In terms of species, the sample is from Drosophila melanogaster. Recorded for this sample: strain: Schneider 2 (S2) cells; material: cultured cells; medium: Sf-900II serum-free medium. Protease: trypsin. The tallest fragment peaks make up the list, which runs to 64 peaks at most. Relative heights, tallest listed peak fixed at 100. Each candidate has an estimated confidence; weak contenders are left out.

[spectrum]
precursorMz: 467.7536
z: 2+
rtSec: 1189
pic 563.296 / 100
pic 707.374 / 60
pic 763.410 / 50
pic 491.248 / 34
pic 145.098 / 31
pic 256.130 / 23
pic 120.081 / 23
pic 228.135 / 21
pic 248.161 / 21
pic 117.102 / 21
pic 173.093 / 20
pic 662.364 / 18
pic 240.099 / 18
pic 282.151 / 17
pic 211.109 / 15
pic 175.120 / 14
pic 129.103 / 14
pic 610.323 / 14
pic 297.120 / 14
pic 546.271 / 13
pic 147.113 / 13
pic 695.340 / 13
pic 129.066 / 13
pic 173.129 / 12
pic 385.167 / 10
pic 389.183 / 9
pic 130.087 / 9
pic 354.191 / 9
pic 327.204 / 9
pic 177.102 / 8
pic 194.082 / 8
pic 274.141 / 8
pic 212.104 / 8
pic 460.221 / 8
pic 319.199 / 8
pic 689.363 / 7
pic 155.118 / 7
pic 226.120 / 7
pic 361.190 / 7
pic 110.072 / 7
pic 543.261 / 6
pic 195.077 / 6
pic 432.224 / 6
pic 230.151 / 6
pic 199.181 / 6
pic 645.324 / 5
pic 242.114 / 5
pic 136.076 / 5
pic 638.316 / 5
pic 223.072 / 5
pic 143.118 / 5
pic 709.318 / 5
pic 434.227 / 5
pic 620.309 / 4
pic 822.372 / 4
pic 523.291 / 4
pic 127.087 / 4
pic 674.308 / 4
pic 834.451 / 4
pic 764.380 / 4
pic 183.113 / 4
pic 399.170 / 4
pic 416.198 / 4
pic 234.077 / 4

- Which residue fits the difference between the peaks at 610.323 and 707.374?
  The gap amounts to 97.051; the matching residue is proline (P) at residue mass 97.053.

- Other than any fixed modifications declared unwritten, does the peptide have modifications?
  None to report.

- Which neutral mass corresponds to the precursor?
  Applying (m/z − 1.00728) × 2 yields 933.493 Da.

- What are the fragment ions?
    147.113 y1 +K
  248.161 y2 +T
  319.199 y3 +A
  523.291 y5 +GF
  610.323 y6 +S
  707.374 y7 +P
  354.191 y7++
  228.135 b2 +VQ
  129.103 y1-H2O
  130.087 y1-NH3
  230.151 y2-H2O
  689.363 y7-H2O
  211.109 b2-NH3
  242.114 internal PSG
  389.183 internal PSGF
  460.221 internal PSGFA
  120.081 F immonium

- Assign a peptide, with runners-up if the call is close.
  VQPSGFATK [99%]

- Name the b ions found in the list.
  b2.

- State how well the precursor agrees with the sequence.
  The calculated m/z comes out at 467.7533, for an error of +0.7 ppm.

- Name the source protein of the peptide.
  cystathionine gamma-lyase (Cth, O97121), residues 5 to 13.

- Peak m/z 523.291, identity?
  The peak at m/z 523.291 is assigned to y5, which represents the last 5 residues (GFATK), charge 1+.